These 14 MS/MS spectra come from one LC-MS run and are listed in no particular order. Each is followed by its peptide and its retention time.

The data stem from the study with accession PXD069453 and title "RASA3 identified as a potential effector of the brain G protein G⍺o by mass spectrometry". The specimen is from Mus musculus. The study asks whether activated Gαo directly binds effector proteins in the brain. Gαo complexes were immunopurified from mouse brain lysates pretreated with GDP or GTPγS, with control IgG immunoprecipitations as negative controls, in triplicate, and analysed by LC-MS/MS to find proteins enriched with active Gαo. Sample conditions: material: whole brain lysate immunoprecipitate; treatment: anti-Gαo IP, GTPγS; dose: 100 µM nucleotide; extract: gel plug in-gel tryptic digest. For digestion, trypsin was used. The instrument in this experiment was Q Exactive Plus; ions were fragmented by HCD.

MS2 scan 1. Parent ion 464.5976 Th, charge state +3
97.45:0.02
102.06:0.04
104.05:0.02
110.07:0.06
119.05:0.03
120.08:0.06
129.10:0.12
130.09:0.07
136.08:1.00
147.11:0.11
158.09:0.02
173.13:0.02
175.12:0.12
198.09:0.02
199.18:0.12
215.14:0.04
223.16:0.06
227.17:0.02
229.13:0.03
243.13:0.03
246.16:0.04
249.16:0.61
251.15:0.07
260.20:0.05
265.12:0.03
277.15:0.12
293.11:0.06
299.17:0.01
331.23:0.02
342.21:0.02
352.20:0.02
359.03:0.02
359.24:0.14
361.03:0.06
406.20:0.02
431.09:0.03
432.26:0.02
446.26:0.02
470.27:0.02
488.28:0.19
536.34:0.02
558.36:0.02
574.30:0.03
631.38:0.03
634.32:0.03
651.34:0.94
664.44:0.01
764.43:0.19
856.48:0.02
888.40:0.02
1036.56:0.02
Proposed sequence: LIEENEKYILK
Posterior probability: 0.99
Interpreted peaks: 102.06 is Imm-E, 129.10 is y1-H2O+, 130.09 is y1-NH3+, 136.08 is Imm-Y, 147.11 is y1+, 199.18 is a2+, 227.17 is b2+, 260.20 is y2+, 536.34 is y4+, 574.30 is y9-H2O++, 664.44 is y5+, 1036.56 is y8+
tR = 78.6 min

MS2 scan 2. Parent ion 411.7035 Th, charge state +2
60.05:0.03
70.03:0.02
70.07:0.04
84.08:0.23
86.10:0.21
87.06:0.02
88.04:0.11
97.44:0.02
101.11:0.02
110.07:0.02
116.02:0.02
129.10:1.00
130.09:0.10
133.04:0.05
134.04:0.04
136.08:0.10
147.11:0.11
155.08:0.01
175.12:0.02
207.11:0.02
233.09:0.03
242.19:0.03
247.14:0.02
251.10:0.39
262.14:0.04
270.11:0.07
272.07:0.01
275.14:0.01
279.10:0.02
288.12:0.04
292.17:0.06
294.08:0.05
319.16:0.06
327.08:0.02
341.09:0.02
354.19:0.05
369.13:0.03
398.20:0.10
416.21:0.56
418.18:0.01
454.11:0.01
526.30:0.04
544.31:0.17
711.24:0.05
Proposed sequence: DYKPGDK
Posterior probability: 0.99
Interpreted peaks: 70.07 is Imm-P, 84.08 is Imm-K-NH3, 88.04 is a1+, 101.11 is Imm-K, 129.10 is y1-H2O+, 130.09 is y1-NH3+, 136.08 is Imm-Y, 147.11 is y1+, 155.08 is internal PG, 251.10 is a2+, 262.14 is y2+, 270.11 is internal PGD, 279.10 is b2+, 292.17 is internal YK, 319.16 is y3+, 354.19 is y6++, 398.20 is y4-H2O+, 416.21 is y4+, 526.30 is y5-H2O+, 544.31 is y5+
tR = 20.2 min

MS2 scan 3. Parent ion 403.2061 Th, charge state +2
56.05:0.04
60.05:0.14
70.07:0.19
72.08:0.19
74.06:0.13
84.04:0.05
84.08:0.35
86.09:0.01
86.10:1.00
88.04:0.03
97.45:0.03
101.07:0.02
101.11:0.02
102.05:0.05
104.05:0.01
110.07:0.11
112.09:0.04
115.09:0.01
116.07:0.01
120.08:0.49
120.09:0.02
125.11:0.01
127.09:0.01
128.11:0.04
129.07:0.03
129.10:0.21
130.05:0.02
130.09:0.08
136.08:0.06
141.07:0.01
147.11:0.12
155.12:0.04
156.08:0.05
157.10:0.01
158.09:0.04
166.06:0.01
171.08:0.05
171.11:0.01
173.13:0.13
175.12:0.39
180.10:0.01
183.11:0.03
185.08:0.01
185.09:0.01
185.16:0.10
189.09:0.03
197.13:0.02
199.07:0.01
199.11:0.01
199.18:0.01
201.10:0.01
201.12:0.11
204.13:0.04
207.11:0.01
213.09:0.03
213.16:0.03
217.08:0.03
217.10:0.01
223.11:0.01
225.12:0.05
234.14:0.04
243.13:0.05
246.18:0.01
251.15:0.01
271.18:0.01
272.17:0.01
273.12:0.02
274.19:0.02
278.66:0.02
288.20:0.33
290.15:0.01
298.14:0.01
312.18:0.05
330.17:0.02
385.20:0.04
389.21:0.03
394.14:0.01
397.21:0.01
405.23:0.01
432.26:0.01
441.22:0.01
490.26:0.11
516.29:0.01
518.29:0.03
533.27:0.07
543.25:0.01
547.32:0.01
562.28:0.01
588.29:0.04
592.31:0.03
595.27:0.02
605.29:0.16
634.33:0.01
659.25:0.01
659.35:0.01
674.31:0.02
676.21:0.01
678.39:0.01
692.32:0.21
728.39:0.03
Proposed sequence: LSDTVDR
Posterior probability: 0.99
Interpreted peaks: 60.05 is Imm-S, 72.08 is Imm-V, 74.06 is Imm-T, 86.10 is Imm-L/I, 88.04 is Imm-D, 112.09 is Imm-R-NH3, 158.09 is y1-NH3+, 173.13 is a2+, 175.12 is y1+, 183.11 is b2-H2O+, 201.12 is b2+, 273.12 is y2-NH3+, 290.15 is y2+, 298.14 is b3-H2O+, 389.21 is y3+, 490.26 is y4+, 605.29 is y5+, 674.31 is y6-H2O+, 692.32 is y6+
tR = 32.2 min

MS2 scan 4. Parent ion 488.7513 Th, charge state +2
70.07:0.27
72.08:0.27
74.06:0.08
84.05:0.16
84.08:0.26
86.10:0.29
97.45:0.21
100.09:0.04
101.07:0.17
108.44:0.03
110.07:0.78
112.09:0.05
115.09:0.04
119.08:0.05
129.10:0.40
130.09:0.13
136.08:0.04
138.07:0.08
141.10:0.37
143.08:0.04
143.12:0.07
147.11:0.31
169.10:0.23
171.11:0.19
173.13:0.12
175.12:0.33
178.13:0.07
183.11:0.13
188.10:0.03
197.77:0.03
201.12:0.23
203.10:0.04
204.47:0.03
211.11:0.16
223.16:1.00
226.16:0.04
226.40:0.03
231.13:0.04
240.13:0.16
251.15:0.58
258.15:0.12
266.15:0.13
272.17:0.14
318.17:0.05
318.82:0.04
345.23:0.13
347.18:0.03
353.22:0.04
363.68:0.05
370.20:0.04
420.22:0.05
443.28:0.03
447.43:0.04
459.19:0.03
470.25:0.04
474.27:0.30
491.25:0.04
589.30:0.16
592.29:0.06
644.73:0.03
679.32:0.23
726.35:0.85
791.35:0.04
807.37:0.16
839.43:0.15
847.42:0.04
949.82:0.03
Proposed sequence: HIHDEGLR
Posterior probability: 0.99
Interpreted peaks: 84.05 is Imm-E-H2O, 86.10 is Imm-L/I, 110.07 is Imm-H, 112.09 is Imm-R-NH3, 143.12 is internal GL-CO, 171.11 is internal GL, 175.12 is y1+, 223.16 is a2+, 251.15 is b2+, 345.23 is y3+, 363.68 is y6++, 370.20 is b3-H2O+, 420.22 is y7++, 474.27 is y4+, 589.30 is y5+, 726.35 is y6+, 839.43 is y7+
tR = 26.6 min

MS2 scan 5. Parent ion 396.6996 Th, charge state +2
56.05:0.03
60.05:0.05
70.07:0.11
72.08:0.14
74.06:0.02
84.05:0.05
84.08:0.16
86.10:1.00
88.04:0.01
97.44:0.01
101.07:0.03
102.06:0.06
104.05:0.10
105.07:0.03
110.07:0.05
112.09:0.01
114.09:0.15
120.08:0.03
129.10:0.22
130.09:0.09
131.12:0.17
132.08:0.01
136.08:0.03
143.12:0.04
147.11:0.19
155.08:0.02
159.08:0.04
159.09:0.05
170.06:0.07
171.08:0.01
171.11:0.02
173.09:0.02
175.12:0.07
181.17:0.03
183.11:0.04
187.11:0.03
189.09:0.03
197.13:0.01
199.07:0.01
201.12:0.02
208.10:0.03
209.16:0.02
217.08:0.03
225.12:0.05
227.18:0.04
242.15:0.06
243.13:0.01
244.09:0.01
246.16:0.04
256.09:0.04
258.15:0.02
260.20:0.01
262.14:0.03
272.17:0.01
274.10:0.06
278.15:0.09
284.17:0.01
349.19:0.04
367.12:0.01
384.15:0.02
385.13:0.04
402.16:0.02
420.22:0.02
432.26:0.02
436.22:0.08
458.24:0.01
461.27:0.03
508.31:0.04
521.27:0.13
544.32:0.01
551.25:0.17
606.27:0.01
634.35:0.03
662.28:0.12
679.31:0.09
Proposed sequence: LQDSAMK
Posterior probability: 0.99
Interpreted peaks: 60.05 is Imm-S, 84.05 is Imm-Q-NH3, 84.08 is Imm-K-NH3, 86.10 is Imm-L/I, 88.04 is Imm-D, 101.07 is Imm-Q, 104.05 is Imm-M, 129.10 is y1-H2O+, 130.09 is y1-NH3+, 147.11 is y1+, 159.08 is internal SA, 225.12 is b2-NH3+, 242.15 is b2+, 244.09 is internal QD, 256.09 is internal DSA-H2O, 274.10 is internal DSA, 278.15 is y2+, 349.19 is y3+, 402.16 is internal QDSA, 436.22 is y4+, 551.25 is y5+, 662.28 is y6-NH3+, 679.31 is y6+
tR = 28.9 min

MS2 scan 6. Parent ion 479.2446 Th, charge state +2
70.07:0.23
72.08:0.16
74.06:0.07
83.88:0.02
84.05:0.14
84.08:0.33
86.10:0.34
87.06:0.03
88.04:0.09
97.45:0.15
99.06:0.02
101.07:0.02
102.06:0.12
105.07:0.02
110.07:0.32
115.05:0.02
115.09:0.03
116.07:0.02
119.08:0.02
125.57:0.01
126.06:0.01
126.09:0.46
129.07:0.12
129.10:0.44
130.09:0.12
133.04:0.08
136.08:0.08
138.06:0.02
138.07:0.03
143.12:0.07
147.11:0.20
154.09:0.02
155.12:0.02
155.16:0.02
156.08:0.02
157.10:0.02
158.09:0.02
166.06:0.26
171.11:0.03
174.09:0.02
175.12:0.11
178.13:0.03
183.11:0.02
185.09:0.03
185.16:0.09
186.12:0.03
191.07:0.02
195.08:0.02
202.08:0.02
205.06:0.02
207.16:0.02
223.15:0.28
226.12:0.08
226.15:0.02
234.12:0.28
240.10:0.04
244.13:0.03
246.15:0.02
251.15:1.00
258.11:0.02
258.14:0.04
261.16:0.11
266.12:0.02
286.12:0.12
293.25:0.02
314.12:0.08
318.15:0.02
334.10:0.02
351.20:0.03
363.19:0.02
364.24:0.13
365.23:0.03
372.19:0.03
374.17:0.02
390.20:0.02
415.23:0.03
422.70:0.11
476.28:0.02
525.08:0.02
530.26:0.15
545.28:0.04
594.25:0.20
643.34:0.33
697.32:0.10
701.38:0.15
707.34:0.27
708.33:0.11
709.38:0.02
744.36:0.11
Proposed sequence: LHIGM(ox)ENK
Posterior probability: 0.99
Interpreted peaks: 84.05 is Imm-E-H2O, 84.08 is Imm-K-NH3, 86.10 is Imm-L/I, 87.06 is Imm-N, 102.06 is Imm-E, 110.07 is Imm-H, 129.10 is y1-H2O+, 130.09 is y1-NH3+, 147.11 is y1+, 223.15 is a2+, 244.13 is y2-NH3+, 251.15 is b2+, 261.16 is y2+, 318.15 is internal IGM(ox), 364.24 is b3+, 372.19 is y3-H2O+, 390.20 is y3+, 422.70 is y7++, 530.26 is y5-CH4SO+, 594.25 is y5+, 643.34 is y6-CH4SO+, 707.34 is y6+
tR = 34.3 min

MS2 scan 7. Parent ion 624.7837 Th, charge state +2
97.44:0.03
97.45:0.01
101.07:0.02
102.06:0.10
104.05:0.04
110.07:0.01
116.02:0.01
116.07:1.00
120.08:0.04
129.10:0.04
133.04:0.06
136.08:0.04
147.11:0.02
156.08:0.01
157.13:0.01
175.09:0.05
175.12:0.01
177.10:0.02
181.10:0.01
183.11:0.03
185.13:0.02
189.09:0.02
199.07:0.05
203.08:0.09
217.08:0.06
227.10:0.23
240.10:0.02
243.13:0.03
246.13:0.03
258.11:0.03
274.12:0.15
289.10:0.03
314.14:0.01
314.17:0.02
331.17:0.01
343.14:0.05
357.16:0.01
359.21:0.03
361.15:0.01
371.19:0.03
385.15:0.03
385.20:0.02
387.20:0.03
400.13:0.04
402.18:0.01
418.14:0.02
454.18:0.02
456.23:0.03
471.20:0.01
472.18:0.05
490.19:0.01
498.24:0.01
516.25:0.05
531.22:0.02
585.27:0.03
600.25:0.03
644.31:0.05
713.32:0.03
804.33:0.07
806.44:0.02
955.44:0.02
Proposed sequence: MAALEQC(cam)LSEP
Posterior probability: 0.99
Interpreted peaks: 101.07 is Imm-Q, 102.06 is Imm-E, 104.05 is Imm-M, 116.07 is y1+, 133.04 is Imm-C(cam), 157.13 is internal AL-CO, 175.09 is a2+, 185.13 is internal AL, 189.09 is internal SE-CO, 199.07 is internal SE-H2O, 203.08 is b2+, 217.08 is internal SE, 227.10 is y2-H2O+, 240.10 is internal EQ-H2O, 243.13 is internal LE, 246.13 is a3+, 258.11 is internal EQ, 274.12 is b3+, 289.10 is internal QC(cam), 314.14 is y3-H2O+, 314.17 is internal ALE, 343.14 is internal C(cam)LS-H2O, 359.21 is a4+, 361.15 is internal C(cam)LS, 371.19 is internal LEQ, 387.20 is b4+, 400.13 is internal EQC(cam)-H2O, 402.18 is internal QC(cam)L, 418.14 is internal EQC(cam), 490.19 is internal C(cam)LSE, 498.24 is b5-H2O+, 516.25 is b5+, 531.22 is internal LEQC(cam), 644.31 is b6+, 804.33 is b7+
tR = 102.5 min

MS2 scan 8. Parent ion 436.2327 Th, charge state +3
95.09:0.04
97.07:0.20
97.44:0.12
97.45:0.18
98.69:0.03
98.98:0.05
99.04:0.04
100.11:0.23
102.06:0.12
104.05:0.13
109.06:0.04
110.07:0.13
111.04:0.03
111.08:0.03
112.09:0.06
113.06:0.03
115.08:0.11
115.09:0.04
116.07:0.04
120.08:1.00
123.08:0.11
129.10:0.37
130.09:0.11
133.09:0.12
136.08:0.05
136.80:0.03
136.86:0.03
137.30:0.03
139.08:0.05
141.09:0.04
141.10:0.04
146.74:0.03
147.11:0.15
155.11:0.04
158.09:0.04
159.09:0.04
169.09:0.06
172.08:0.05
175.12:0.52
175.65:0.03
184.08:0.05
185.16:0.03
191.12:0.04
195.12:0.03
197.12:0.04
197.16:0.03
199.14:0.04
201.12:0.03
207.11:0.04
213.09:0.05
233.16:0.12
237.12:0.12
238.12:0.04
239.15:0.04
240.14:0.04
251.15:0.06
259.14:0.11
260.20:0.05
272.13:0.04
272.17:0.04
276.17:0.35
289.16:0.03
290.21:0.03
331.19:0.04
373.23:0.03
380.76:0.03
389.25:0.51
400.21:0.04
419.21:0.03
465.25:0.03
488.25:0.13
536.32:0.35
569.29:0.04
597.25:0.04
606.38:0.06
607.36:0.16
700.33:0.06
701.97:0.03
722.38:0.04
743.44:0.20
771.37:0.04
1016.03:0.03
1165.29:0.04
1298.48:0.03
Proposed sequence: MKIDPDAFITR
Posterior probability: 0.98
Interpreted peaks: 104.05 is Imm-M, 112.09 is Imm-R-NH3, 120.08 is Imm-F, 158.09 is y1-NH3+, 175.12 is y1+, 213.09 is internal DP, 259.14 is y2-NH3+, 276.17 is y2+, 373.23 is b3+, 389.25 is y3+, 488.25 is b4+, 536.32 is y4+, 607.36 is y5+, 700.33 is b6+, 771.37 is b7+
tR = 108.9 min

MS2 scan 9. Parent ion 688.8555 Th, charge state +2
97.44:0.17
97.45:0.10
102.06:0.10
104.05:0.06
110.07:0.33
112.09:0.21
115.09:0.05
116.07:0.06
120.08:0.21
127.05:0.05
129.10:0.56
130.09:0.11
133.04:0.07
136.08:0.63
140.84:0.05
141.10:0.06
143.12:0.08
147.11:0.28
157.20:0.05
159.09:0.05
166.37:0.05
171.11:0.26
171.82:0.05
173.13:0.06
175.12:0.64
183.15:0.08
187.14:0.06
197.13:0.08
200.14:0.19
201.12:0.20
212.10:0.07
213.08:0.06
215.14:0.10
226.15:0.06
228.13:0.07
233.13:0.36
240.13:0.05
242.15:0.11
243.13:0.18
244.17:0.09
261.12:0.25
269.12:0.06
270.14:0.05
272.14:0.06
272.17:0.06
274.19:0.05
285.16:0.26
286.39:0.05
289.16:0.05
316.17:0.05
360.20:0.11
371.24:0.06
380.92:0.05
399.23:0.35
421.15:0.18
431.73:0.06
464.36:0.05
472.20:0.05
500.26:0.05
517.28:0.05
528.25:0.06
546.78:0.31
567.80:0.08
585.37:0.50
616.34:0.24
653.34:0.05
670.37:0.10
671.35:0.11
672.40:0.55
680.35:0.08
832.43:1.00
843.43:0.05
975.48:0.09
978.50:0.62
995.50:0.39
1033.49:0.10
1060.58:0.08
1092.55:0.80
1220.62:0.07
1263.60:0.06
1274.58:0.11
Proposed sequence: LGNPYC(cam)SPTLVR
Posterior probability: 0.99
Interpreted peaks: 112.09 is Imm-R-NH3, 133.04 is Imm-C(cam), 136.08 is Imm-Y, 143.12 is a2+, 171.11 is b2+, 175.12 is y1+, 187.14 is internal TL-CO, 197.13 is internal TL-H2O, 212.10 is internal NP, 215.14 is internal TL, 233.13 is internal PY-CO, 261.12 is internal PY, 269.12 is internal GNP, 274.19 is y2+, 285.16 is b3+, 421.15 is internal PYC(cam), 546.78 is y9++, 585.37 is y5+, 672.40 is y6+, 832.43 is y7+, 995.50 is y8+, 1092.55 is y9+
tR = 84.6 min

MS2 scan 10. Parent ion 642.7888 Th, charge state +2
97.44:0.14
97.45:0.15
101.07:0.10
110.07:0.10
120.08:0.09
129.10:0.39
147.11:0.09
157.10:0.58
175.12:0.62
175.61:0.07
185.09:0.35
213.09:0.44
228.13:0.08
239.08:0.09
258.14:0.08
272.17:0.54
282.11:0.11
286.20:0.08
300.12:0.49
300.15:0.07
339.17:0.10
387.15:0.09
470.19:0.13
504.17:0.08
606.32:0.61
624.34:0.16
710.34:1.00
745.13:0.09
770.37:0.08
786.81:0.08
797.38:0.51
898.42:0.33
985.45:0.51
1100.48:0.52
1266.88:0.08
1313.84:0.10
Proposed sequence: SPDSTSPSYSTR
Posterior probability: 0.99
Interpreted peaks: 157.10 is a2+, 175.12 is y1+, 185.09 is b2+, 213.09 is internal PD, 282.11 is b3-H2O+, 300.12 is b3+, 387.15 is b4+, 470.19 is b5-H2O+, 710.34 is y6+, 797.38 is y7+, 898.42 is y8+, 985.45 is y9+, 1100.48 is y10+
tR = 35.2 min

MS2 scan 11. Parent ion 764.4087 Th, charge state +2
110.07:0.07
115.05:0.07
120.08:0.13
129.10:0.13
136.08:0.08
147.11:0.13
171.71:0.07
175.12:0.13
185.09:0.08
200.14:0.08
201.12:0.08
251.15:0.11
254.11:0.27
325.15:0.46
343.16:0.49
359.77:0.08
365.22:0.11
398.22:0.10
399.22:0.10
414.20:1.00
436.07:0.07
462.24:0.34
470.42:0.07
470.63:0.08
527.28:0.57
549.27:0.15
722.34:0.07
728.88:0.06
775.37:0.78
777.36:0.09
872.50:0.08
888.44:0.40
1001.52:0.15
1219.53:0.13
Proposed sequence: (ac)-AASAALILPESPSMK
Posterior probability: 0.99
Interpreted peaks: 129.10 is y1-H2O+, 147.11 is y1+, 185.09 is b2+, 254.11 is b3-H2O+, 325.15 is b4-H2O+, 343.16 is b4+, 414.20 is b5+, 462.24 is y4+, 527.28 is b6+, 549.27 is y5+, 775.37 is y7+, 888.44 is y8+, 1001.52 is y9+
tR = 135.3 min

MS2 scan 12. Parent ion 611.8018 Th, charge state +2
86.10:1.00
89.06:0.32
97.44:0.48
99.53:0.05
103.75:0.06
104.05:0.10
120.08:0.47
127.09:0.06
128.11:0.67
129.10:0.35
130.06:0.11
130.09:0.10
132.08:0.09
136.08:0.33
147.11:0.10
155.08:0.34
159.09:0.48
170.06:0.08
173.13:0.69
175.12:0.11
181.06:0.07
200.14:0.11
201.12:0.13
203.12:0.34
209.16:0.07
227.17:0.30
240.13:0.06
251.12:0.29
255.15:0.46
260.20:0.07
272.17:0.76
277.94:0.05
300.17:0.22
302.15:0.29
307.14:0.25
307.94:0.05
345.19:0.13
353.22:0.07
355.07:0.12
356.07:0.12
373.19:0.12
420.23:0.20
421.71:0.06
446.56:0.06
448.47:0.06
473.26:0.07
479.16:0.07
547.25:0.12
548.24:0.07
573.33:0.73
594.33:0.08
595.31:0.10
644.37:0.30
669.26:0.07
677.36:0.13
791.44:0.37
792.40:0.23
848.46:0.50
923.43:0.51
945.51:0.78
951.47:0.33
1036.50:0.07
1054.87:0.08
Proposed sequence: WLMDGTVLC(cam)K
Posterior probability: 0.99
Interpreted peaks: 86.10 is Imm-L/I, 104.05 is Imm-M, 129.10 is y1-H2O+, 130.09 is y1-NH3+, 147.11 is y1+, 159.09 is Imm-W, 272.17 is a2+, 300.17 is b2+, 307.14 is y2+, 373.19 is internal VLC(cam), 420.23 is y3+, 677.36 is y6+, 792.40 is y7+, 923.43 is y8+
tR = 121.5 min

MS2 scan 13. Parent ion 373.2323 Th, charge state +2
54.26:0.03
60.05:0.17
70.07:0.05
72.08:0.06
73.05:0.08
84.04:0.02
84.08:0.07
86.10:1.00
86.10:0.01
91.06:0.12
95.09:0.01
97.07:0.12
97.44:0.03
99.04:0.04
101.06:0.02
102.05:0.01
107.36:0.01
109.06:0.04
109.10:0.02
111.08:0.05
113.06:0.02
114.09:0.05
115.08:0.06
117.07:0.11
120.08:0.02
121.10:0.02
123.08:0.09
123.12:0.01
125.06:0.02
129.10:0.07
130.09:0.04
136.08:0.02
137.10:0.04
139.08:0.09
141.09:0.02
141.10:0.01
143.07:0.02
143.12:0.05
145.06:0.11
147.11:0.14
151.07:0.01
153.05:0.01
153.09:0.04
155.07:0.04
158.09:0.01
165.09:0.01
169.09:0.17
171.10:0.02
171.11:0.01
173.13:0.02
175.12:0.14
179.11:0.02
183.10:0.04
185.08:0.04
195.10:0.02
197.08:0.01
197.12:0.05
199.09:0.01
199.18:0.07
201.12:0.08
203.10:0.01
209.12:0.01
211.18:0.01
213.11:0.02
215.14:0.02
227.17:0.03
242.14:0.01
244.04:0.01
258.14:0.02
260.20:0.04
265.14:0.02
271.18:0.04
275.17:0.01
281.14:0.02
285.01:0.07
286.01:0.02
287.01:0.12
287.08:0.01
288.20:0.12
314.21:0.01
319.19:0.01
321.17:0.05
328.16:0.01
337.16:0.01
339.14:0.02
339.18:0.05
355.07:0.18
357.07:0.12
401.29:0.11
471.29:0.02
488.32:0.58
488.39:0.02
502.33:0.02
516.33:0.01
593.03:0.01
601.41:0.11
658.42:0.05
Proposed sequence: SGLSLLR
Posterior probability: 0.98
Interpreted peaks: 60.05 is a1+, 86.10 is Imm-L/I, 117.07 is a2+, 143.12 is internal GL-CO, 145.06 is b2+, 158.09 is y1-NH3+, 171.11 is internal GL, 173.13 is internal LS-CO, 175.12 is y1+, 199.18 is internal LL-CO, 201.12 is internal LS, 227.17 is internal LL, 258.14 is b3+, 271.18 is y2-NH3+, 288.20 is y2+, 314.21 is internal LSL, 401.29 is y3+, 471.29 is y4-NH3+, 488.32 is y4+, 601.41 is y5+, 658.42 is y6+
tR = 85.8 min

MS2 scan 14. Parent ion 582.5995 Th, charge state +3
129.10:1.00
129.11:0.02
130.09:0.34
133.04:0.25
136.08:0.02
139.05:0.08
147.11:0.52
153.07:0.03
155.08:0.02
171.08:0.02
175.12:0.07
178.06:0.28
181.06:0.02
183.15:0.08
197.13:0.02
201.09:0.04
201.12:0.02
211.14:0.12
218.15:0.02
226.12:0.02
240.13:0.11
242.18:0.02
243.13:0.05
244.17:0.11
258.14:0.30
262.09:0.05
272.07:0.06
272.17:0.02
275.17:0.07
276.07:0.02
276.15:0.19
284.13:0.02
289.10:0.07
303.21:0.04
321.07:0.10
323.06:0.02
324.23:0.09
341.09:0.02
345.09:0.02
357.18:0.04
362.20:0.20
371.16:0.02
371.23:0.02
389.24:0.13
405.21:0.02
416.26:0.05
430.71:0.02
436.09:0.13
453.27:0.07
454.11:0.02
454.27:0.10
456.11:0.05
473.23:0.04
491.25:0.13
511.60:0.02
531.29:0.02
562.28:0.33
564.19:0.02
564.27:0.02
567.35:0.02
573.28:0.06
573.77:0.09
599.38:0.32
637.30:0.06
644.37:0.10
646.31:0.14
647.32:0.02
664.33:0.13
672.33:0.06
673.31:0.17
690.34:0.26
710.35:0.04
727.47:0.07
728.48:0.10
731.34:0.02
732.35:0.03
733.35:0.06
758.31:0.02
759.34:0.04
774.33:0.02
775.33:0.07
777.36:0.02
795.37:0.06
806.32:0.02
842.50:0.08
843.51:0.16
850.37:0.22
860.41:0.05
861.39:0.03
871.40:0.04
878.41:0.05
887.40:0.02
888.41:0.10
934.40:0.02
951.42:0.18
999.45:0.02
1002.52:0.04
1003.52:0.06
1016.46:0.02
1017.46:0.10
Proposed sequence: FKEASTMTC(cam)QAESGAK
Posterior probability: 0.99
Interpreted peaks: 129.10 is y1-H2O+, 130.09 is y1-NH3+, 133.04 is Imm-C(cam), 147.11 is y1+, 201.12 is y2-NH3+, 218.15 is y2+, 258.14 is y3-NH3+, 275.17 is y3+, 362.20 is y4+, 405.21 is b3+, 473.23 is y5-H2O+, 491.25 is y5+, 562.28 is y6+, 664.33 is b6+, 672.33 is y7-H2O+, 673.31 is y7-NH3+, 690.34 is y7+, 777.36 is b7-H2O+, 795.37 is b7+, 850.37 is y8+, 878.41 is b8-H2O+, 934.40 is y9-NH3+, 951.42 is y9+
tR = 46.4 min